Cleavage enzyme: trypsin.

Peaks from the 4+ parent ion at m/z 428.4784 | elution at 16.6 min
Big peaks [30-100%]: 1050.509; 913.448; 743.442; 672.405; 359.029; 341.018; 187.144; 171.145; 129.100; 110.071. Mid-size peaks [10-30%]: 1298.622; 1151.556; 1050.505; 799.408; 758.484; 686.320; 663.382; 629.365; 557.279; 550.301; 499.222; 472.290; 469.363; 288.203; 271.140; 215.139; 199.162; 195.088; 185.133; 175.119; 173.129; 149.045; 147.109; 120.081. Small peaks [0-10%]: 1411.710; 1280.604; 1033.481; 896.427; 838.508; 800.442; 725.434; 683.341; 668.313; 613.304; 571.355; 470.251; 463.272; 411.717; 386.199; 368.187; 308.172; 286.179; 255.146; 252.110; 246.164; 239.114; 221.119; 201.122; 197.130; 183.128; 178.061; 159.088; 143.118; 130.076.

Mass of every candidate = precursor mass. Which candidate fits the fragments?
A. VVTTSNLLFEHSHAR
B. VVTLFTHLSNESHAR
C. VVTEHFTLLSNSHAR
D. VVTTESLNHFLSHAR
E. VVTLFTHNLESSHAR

Answer: E

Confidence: almost certain
Peak labels: 110.071 is immonium H | 120.081 is immonium F | 175.119 is y1 | 470.251 is y4 | 557.279 is y5 | 668.313 is y6-H2O | 686.320 is y6 | 799.408 is y7 | 896.427 is y8-NH3 | 913.448 is y8 | 1033.481 is y9-NH3 | 1050.509 is y9 | 1151.556 is y10 | 1280.604 is y11-H2O | 1298.622 is y11 | 1411.710 is y12